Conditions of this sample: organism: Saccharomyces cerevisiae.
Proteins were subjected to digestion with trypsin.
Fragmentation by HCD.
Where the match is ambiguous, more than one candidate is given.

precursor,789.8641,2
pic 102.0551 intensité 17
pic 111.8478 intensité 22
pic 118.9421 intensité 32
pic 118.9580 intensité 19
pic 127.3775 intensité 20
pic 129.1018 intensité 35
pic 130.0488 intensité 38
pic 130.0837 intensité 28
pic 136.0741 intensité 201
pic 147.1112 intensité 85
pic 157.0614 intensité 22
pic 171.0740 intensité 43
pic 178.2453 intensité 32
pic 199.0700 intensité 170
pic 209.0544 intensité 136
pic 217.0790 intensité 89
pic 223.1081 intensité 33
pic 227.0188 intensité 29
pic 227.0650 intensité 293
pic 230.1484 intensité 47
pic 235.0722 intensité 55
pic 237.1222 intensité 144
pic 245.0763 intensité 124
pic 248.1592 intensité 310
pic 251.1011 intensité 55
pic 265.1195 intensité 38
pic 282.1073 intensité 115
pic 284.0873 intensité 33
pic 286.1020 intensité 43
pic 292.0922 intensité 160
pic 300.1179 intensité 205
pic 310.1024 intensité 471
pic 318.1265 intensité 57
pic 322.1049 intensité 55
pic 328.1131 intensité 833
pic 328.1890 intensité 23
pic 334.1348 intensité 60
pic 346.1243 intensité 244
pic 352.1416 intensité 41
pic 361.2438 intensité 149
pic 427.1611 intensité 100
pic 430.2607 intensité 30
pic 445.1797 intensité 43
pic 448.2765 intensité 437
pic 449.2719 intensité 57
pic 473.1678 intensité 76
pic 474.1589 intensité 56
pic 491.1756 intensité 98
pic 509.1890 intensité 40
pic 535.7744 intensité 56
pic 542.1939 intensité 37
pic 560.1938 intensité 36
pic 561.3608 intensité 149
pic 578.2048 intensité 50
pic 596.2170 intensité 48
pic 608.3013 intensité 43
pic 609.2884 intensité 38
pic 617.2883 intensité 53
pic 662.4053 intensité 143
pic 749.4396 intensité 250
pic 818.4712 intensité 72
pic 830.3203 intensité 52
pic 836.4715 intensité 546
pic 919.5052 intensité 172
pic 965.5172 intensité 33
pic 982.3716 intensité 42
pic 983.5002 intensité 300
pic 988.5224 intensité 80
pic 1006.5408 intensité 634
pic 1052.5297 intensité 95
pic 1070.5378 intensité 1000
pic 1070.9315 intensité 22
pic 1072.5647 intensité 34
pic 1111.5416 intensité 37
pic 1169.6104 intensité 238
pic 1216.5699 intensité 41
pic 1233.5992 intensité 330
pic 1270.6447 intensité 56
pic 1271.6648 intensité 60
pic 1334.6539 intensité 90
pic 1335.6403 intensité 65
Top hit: [Acetyl]-DSTYSM[Oxidation]SSTLSLTK
Confidence: 0.85
Could also be: other (0.15)
Formula: C65H107N15O28S
Monoisotopic mass: 1577.7131 Da
Share of listed intensity explained: 75%
Backbone bonds with an ion: 12 of 13
Order not shown by the fragments: D1-S2
Explained peaks: y10 at 1070.5378, b3-H2O at 328.1131, y10-CH4SO at 1006.5408, y8 at 836.4715, y4 at 448.2765, y11 at 1233.5992, y2 at 248.1592, y9 at 983.5002, b2-H2O at 227.0650, y7 at 749.4396, b3 at 346.1243, y11-CH4SO at 1169.6104, imm(Y) at 136.0741, y9-CH4SO at 919.5052, y5 at 561.3608, y3 at 361.2438, internal TY-CO at 237.1222, y6 at 662.4053, b2 at 245.0763, b4-H2O at 491.1756, y10-H2O at 1052.5297, y12 at 1334.6539, a2 at 217.0790, y1 at 147.1112, y8-H2O at 818.4712, a3 at 318.1265, y12-CH4SO at 1270.6447, y10^2 at 535.7744, internal YS at 251.1011, internal SM[Oxidation]S at 322.1049, internal SM[Oxidation] at 235.0722, b5-H2O at 578.2048, b5 at 596.2170, y2-H2O at 230.1484, y11-H2O^2 at 608.3013, y11-NH3 at 1216.5699, b4 at 509.1890, internal TY at 265.1195, a1 at 130.0488, y1-H2O at 129.1018, internal YS-CO at 223.1081, y4-H2O at 430.2607, y1-NH3 at 130.0837